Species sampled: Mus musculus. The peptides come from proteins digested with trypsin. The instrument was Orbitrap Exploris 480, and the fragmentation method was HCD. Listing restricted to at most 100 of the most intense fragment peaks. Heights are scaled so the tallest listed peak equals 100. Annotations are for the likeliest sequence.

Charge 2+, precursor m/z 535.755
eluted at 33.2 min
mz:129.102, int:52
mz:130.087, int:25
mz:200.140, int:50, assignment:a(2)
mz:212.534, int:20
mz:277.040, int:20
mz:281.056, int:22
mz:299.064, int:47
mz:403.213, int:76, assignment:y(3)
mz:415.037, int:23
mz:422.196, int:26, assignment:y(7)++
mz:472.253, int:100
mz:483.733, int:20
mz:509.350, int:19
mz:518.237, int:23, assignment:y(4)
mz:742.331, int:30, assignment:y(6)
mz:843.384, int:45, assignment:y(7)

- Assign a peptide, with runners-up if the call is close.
  NLTSHDPMR
Confidence: 0.99
Lower-ranked matches: none found

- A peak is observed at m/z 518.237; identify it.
  m/z 518.237: y(4), the last 4 residues (DPMR), charge 1+.

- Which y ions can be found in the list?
  y3, y4, y6 and y7.

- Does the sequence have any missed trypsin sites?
  None.